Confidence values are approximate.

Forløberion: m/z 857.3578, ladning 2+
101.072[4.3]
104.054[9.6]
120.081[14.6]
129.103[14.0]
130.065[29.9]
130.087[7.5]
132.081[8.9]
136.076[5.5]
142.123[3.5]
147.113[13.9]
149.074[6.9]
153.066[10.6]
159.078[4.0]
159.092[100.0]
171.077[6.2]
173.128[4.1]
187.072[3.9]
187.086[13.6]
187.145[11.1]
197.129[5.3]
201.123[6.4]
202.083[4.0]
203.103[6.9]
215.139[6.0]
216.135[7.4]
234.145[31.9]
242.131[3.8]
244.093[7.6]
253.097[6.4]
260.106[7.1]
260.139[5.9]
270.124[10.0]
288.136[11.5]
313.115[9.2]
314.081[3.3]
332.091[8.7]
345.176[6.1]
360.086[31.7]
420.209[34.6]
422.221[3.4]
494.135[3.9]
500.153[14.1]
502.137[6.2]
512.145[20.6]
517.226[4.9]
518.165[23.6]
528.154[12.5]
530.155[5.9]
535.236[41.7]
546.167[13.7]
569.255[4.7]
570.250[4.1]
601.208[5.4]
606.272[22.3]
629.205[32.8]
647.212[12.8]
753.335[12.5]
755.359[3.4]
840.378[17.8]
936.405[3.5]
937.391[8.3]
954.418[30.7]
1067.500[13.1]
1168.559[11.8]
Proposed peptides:
* C(+39.99)DTWTINSFADGESK, 0.70
Neutral mass: 1712.701 Da
Assignments: immonium F = 120.081, y1-H2O = 129.103, y1-NH3 = 130.087, y1 = 147.113, internal-AD-CO = 159.078, immonium W = 159.092, internal-AD = 187.072, internal-TI-CO = 187.145, internal-TI-H2O = 197.129, internal-NS = 202.083, internal-TI = 215.139, y2-H2O = 216.135, y2 = 234.145, internal-ADG = 244.093, internal-TW-CO = 260.139, internal-TW-H2O = 270.124, internal-TW = 288.136, a3 = 332.091, y3-H2O = 345.176, b3 = 360.086, y4 = 420.209, y5-H2O = 517.226, b4-H2O = 528.154, y5 = 535.236, b4 = 546.167, y6 = 606.272, b5-H2O = 629.205, b5 = 647.212, y7 = 753.335, y8 = 840.378, y9-H2O = 936.405, y9-NH3 = 937.391, y9 = 954.418, y10 = 1067.500, y11 = 1168.559

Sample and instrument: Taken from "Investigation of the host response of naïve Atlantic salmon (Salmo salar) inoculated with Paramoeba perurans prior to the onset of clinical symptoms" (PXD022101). Organism(s): Salmo salar. Serum diluted in Tris/SDS buffer, reduced with DTT, FASP clean-up, iodoacetamide alkylation, trypsin digestion, C18 StageTip desalting; 60 min C18 nanoLC gradient, Q Exactive data-dependent top-12 HCD, label-free. The sample: material: blood serum. For digestion, trypsin was used. How were the spectra acquired? On Q Exactive, using HCD.